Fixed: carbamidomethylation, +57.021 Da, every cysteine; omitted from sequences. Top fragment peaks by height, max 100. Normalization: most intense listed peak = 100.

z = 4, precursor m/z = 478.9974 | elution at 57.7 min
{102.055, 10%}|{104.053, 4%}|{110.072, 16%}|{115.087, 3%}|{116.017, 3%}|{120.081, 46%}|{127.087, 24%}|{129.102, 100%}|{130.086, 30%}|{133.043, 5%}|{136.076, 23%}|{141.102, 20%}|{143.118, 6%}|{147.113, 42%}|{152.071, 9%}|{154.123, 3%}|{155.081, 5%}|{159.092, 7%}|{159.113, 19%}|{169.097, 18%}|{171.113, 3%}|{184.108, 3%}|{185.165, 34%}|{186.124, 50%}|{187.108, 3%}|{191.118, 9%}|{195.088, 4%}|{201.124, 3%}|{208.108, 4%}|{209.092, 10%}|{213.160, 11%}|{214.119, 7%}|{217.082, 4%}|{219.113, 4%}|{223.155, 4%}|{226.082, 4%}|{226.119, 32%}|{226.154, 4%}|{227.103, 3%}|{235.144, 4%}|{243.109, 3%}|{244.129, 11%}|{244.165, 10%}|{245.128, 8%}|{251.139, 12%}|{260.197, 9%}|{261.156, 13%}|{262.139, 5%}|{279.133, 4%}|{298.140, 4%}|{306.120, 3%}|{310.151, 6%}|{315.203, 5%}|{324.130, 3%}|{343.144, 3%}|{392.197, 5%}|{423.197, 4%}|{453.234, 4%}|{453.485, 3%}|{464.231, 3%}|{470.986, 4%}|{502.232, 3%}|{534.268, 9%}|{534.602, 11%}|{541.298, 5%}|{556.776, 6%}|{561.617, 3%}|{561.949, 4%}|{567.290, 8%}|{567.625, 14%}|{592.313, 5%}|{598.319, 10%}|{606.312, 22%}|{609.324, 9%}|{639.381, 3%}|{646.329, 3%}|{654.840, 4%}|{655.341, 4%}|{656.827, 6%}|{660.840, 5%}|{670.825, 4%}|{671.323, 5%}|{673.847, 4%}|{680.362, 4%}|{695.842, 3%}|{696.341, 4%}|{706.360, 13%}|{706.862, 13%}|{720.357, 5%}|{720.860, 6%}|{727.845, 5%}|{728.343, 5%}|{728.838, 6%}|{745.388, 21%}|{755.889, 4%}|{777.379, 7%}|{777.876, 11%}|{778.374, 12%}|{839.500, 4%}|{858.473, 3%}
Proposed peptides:
- NVVYERVRTYSGPMNK [0.90]
Calculated mass: 1911.9625 Da; Intensity explained: 36%; Organism: Mus musculus; Neutral mass: 1911.960 Da; Order not shown by the fragments: N1-V2, Y4-E5, R6-G12
Peak labels: 102.06 (imm E), 104.05 (imm M), 129.10 (y1-H2O+), 130.09 (y1-NH3+), 136.08 (imm Y), 147.11 (y1+), 186.12 (a2+), 214.12 (b2+), 244.13 (y2-NH3+), 245.13 (y4++), 261.16 (y2+), 343.14 (internal PMN), 392.20 (y3+), 534.27 (y13+++), 534.60 (y13+++ isotope), 567.29 (y14+++), 567.63 (y14+++ isotope), 646.33 (y11-NH3++), 654.84 (y11++), 655.34 (y11++ isotope)

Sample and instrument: The sample comes from Mus musculus. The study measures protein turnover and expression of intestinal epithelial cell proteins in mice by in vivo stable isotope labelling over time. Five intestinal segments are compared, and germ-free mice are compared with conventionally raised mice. Experimental condition: fraction: SAX fraction pH 11. The enzyme used for digestion was trypsin. Precursor fragmentation: HCD.